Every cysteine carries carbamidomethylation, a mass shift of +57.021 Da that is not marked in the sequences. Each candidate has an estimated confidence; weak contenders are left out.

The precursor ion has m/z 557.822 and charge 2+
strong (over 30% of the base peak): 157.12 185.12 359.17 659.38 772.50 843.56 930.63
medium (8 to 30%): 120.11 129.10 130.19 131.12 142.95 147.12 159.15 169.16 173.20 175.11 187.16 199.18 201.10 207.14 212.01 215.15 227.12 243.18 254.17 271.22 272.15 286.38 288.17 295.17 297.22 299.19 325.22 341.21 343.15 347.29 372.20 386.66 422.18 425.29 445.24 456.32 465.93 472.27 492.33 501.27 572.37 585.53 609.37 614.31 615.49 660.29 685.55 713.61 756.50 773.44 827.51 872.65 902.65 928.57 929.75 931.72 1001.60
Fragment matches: 175.11 [y1]; 288.17 [y2]; 425.29 [y3]; 572.37 [y4]; 659.38 [y5]; 772.50 [y6]; 843.56 [y7]; 930.63 [y8]; 465.93 [y8^2]; 1001.60 [y9]; 185.12 [b2]; 272.15 [b3]; 343.15 [b4]; 456.32 [b5]; 827.51 [b8]; 271.22 [y2-NH3]; 254.17 [b3-H2O]; 325.22 [b4-H2O]; 157.12 [a2 or y1-H2O]; 120.11 [immonium F]; 660.29 [y5 iso1]; 773.44 [y6 iso1]; 931.72 [y8 iso1]
ID: LASALSFHLR
Match confidence: near certain
Explained intensity: 55%
Bond coverage: 9 of 9
Source protein: Large ribosomal subunit protein uL13 (rplM, P57471)
Residues: 28-37
Observed mass: 1113.629 Da

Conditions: The analysed material came from Buchnera aphidicola str. APS (Acyrthosiphon pisum). Tests a procedure to isolate flagellum basal body complexes from the membrane of the aphid endosymbiont Buchnera aphidicola. Samples were taken at five successive purification steps (lysate, pH 10, first spin, third spin, final pellet) and analysed by proteomics to follow the enrichment of flagellum-related proteins. Sample conditions: strain: APS (symbiont of Acyrthosiphon pisum); material: Buchnera cells isolated from pea aphids; host: Acyrthosiphon pisum line LSR1, 4th instar. Protease: trypsin. Acquired on Orbitrap Fusion. MS2 resolution: low (0.5 m/z tolerance).